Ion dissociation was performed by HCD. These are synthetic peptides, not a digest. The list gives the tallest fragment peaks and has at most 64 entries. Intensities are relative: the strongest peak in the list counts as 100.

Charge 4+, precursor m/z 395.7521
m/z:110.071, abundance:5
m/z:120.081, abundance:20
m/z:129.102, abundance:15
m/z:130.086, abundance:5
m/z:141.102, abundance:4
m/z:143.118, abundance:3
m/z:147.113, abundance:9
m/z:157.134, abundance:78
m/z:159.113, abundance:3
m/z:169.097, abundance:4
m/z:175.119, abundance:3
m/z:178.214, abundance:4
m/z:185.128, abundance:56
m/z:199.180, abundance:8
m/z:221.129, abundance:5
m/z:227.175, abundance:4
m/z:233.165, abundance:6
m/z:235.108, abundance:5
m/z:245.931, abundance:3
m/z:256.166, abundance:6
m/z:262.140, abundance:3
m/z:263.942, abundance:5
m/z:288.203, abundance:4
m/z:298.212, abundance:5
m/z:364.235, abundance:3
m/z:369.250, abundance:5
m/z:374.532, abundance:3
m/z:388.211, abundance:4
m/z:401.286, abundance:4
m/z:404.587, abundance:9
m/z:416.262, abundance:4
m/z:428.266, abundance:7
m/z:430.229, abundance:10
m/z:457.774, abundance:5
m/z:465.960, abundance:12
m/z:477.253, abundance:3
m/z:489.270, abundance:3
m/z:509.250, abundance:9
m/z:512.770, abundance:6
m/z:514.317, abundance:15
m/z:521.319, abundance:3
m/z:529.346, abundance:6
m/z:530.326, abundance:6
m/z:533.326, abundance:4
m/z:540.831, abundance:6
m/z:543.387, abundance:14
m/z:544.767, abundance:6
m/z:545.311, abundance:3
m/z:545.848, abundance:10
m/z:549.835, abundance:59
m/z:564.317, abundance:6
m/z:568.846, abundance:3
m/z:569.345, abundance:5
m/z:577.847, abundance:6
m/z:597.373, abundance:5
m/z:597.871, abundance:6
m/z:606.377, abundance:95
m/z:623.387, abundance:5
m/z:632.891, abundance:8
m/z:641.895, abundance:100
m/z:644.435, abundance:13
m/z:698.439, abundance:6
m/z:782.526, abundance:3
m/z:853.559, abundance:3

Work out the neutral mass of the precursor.
1578.979 Da [(m/z − 1.00728) × 4].

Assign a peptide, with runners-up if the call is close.
- LALALAIIRSKPADK (confidence 0.99)

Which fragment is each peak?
[(147.113, "y1"), (262.140, "y2"), (430.229, "y4"), (457.774, "y8++"), (514.317, "y9++"), (549.835, "y10++"), (606.377, "y11++"), (404.587, "y11+++"), (641.895, "y12++"), (428.266, "y12+++"), (698.439, "y13++"), (465.960, "y13+++"), (185.128, "b2"), (298.212, "b3"), (369.250, "b4"), (129.102, "y1-H2O"), (130.086, "y1-NH3"), (540.831, "y10-H2O++"), (597.373, "y11-H2O++"), (632.891, "y12-H2O++"), (157.134, "a2"), (141.102, "PA-CO internal"), (169.097, "PA internal"), (199.180, "II-CO internal"), (227.175, "II internal"), (256.166, "ALA internal"), (597.871, "y11-H2O++ 13C")]